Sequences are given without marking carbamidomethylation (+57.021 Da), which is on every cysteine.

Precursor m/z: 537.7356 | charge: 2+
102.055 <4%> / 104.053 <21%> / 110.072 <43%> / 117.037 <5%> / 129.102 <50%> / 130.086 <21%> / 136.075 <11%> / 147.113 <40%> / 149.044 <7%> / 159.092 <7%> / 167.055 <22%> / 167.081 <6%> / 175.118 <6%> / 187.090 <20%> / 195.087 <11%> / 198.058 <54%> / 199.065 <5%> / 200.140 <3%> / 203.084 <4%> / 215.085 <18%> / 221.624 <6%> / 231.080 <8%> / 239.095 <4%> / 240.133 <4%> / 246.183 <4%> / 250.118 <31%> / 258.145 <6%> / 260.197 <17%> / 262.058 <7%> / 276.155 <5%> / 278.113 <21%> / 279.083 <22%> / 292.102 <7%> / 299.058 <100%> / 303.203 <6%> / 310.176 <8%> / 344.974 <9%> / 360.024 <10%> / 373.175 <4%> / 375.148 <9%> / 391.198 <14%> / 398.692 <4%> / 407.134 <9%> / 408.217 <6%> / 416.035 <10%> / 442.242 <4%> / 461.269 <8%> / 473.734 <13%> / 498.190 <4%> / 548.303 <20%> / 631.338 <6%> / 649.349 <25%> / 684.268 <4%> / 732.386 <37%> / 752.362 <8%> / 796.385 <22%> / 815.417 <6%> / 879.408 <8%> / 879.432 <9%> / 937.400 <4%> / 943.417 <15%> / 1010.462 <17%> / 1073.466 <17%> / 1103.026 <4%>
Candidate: MM[Oxidation]M[Oxidation]TSGTGVK, 90%; else M[Oxidation]MM[Oxidation]TSGTGVK, 5%
Localization is not certain.
Formula: C41H75N11O16S3; Monoisotopic mass: 1073.4555 Da; Measured neutral mass: 1073.457 Da; Order taken from the database: G6-T7
Ion assignments for the first candidate:
102.055 <4%> ? / 104.053 <21%> imm M / 110.072 <43%> ? / 117.037 <5%> ? / 129.102 <50%> y1-H2O / 130.086 <21%> y1-NH3 / 136.075 <11%> ? / 147.113 <40%> y1 / 149.044 <7%> ? / 159.092 <7%> ? / 167.055 <22%> ? / 167.081 <6%> ? / 175.118 <6%> ? / 187.090 <20%> ? / 195.087 <11%> ? / 198.058 <54%> ? / 199.065 <5%> ? / 200.140 <3%> ? / 203.084 <4%> ? / 215.085 <18%> b2-CH4SO / 221.624 <6%> ? / 231.080 <8%> ? / 239.095 <4%> ? / 240.133 <4%> internal-TGV-H2O / 246.183 <4%> y2 / 250.118 <31%> ? / 258.145 <6%> internal-TGV / 260.197 <17%> ? / 262.058 <7%> ? / 276.155 <5%> ? / 278.113 <21%> ? / 279.083 <22%> b2 / 292.102 <7%> ? / 299.058 <100%> ? / 303.203 <6%> y3 / 310.176 <8%> ? / 344.974 <9%> ? / 360.024 <10%> ? / 373.175 <4%> ? / 375.148 <9%> ? / 391.198 <14%> ? / 398.692 <4%> y8 2+ / 407.134 <9%> ? / 408.217 <6%> ? / 416.035 <10%> ? / 442.242 <4%> ? / 461.269 <8%> y5 / 473.734 <13%> ? / 498.190 <4%> ? / 548.303 <20%> y6 / 631.338 <6%> y7-H2O / 649.349 <25%> y7 / 684.268 <4%> ? / 732.386 <37%> y8-CH4SO / 752.362 <8%> ? / 796.385 <22%> y8 / 815.417 <6%> ? / 879.408 <8%> ? / 879.432 <9%> ? / 937.400 <4%> ? / 943.417 <15%> y9 / 1010.462 <17%> ? / 1073.466 <17%> ? / 1103.026 <4%> ?

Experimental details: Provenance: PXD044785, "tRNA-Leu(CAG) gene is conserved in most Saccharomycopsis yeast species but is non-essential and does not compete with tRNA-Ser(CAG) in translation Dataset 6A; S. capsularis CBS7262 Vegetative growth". Sample species: Saccharomycopsis capsularis. Sample details: strain: CBS7262; material: cells; time: vegetative growth, 3 days; medium: YPD agar. enzyme=trypsin. The instrument in this experiment was Q Exactive. Multiply charged fragments may be listed at their singly charged m/z, since the data were charge-deconvoluted.